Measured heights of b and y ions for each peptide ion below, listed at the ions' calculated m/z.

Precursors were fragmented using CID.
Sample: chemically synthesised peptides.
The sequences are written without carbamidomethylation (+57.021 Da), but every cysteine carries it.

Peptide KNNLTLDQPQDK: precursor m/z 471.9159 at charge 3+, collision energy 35
147.11	4	y1
235.64	4	b4^2
243.15	3	b2
244.13	30	y4^2
262.14	9	y2
286.16	19	b5^2
308.16	7	y5^2
342.71	9	b6^2
357.19	18	b3
365.67	32	y6^2
390.20	2	y3
400.22	31	b7^2
422.21	24	y7^2
464.25	74	b8^2
487.25	100	y4
512.77	2	b9^2
571.32	39	b5
576.80	9	b10^2
586.30	2	y10^2
615.31	25	y5
634.32	10	b11^2
643.32	2	y11^2
684.40	32	b6
730.34	52	y6
799.43	12	b7
843.42	14	y7
927.49	8	b8
944.47	1	y8

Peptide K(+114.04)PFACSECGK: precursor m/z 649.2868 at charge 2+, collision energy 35
204.13	4	y2
340.20	41	b2
364.16	23	y3
479.69	1	y8^2
487.27	50	b3
493.21	7	y4
528.22	21	y9^2
547.72	3	b8^2
558.30	29	b4
576.23	3	b9^2
580.24	26	y5
718.33	18	b5
740.27	47	y6
805.37	7	b6
811.31	56	y7
934.41	19	b7
958.38	100	y8
1055.43	64	y9
1094.44	14	b8
1151.46	10	b9

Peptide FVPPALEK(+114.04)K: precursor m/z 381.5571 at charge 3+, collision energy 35
247.14	16	b2
448.76	100	y7^2
512.29	2	b5
518.29	1	y3

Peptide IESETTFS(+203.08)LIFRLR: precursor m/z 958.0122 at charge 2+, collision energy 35
288.20	2	y2
444.30	2	y3
591.37	3	y4
627.86	23	y8^2
661.30	1	b6
678.39	2	y9^2
704.46	3	y5
728.91	28	y10^2
793.43	3	y11^2
808.37	2	b7
814.41	3	b12^2
817.54	4	y6
836.95	100	y12^2
870.96	4	b13^2
901.47	7	y13^2
1211.57	2	b9
1254.72	2	y8
1456.82	1	y10
1740.91	7	b13

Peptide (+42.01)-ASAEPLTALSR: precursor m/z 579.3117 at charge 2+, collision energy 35
175.12	1	y1
201.09	3	b2
262.15	5	y2
272.12	13	b3
375.24	5	y3
379.23	4	y7^2
401.17	29	b4
443.75	3	y8^2
446.27	8	y4
479.27	4	y9^2
498.22	2	b5
522.79	16	y10^2
547.32	6	y5
611.30	2	b6
660.40	2	y6
712.35	6	b7
757.46	100	y7
783.39	2	b8
886.50	13	y8
896.47	7	b9
957.54	1	y9
983.50	4	b10

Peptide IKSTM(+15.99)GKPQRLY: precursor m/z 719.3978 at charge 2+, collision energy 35
242.19	6	b2
451.27	6	y3
555.29	3	y9^2
572.32	20	b10^2
577.30	3	b5
579.32	6	y4
598.81	51	y10^2
628.86	40	b11^2
634.32	6	b6
662.86	20	y11^2
676.38	100	y5
762.42	40	b7
804.47	6	y6
861.49	23	y7
987.53	6	b9
1008.53	6	y8
1109.58	6	y9
1196.61	20	y10

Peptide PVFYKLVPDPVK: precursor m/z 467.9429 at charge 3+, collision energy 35
147.11	2	y1
197.13	17	b2
278.16	18	y5^2
343.23	56	y3
344.20	13	b3
374.72	12	b6^2
384.24	2	y7^2
424.26	73	b7^2
448.28	15	y8^2
458.26	11	y4
507.26	6	b4
530.30	77	b9^2
555.31	71	y5
578.82	4	b10^2
603.35	100	y10^2
628.36	12	b11^2
635.36	12	b5
652.88	21	y11^2
654.38	12	y6
748.44	5	b6
767.47	6	y7
847.51	13	b7

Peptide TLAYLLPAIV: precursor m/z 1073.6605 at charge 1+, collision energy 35
399.26	10	y4
512.34	5	y5
562.32	5	b5
625.43	2	y6
675.41	28	b6
772.46	7	b7
788.49	4	y7
843.50	30	b8
859.53	6	y8
956.58	100	b9

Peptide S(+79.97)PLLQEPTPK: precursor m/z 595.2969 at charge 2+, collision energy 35
244.17	15	y2
265.06	4	b2
345.21	2	y3
350.19	7	y6^2
378.14	51	b3
406.73	5	y7^2
442.27	29	y4
463.27	37	y8^2
491.23	40	b4
511.80	6	y9^2
571.31	41	y5
619.29	12	b5
699.37	100	y6
748.33	19	b6
812.45	71	y7
845.38	1	b7
925.54	6	y8
946.43	8	b8

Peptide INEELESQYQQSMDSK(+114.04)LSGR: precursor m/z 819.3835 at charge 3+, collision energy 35
232.14	1	y2
319.17	10	y3
337.70	1	y5^2
357.18	7	b3
381.22	5	y6^2
432.26	12	y4
438.73	4	y7^2
486.22	15	b4
504.25	4	y8^2
547.77	9	y9^2
599.30	10	b5
611.80	8	y10^2
674.39	5	y5
675.83	9	y11^2
728.35	14	b6
757.36	41	y12^2
761.43	13	y6
864.90	64	y14^2
876.45	12	y7
929.42	97	y15^2
943.44	8	b8
985.97	32	y16^2
1007.49	7	y8
1012.95	2	b16^2
1050.49	51	y17^2
1069.49	3	b17^2
1094.53	11	y9
1106.50	24	b9
1113.01	1	b18^2
1115.01	100	y18^2
1141.52	1	b19^2
1172.03	22	y19^2
1222.58	3	y10
1234.56	4	b10
1350.64	1	y11
1362.62	3	b11
1513.71	1	y12

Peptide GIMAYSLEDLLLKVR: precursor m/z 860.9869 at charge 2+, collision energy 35
274.19	7	y2
302.15	7	b3
373.19	9	b4
402.28	21	y3
493.31	1	y8^2
515.37	28	y4
536.25	7	b5
549.85	2	y9^2
593.36	8	y10^2
623.29	6	b6
628.45	27	y5
674.90	23	y11^2
710.41	33	y12^2
724.40	3	b13^2
736.37	5	b7
741.53	71	y6
775.93	62	y13^2
832.48	5	y14^2
856.56	5	y7
980.44	11	b9
985.60	67	y8
1093.52	8	b10
1098.69	46	y9
1185.72	100	y10
1206.61	8	b11
1319.69	5	b12
1348.78	42	y11
1419.82	16	y12
1546.85	10	b14
1550.86	3	y13

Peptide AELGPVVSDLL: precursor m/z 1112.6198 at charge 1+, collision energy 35
468.25	1	b5
546.31	3	y5
567.31	14	b6
666.38	35	b7
742.43	16	y7
753.41	11	b8
799.46	27	y8
868.44	30	b9
912.54	36	y9
981.53	100	b10

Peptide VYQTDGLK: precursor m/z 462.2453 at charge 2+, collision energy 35
147.11	2	y1
263.14	30	b2
317.22	4	y3
331.18	4	y6^2
391.20	7	b3
412.71	6	y7^2
432.25	3	y4
492.25	1	b4
533.29	23	y5
607.27	3	b5
661.35	100	y6
664.29	1	b6
777.38	3	b7
824.41	11	y7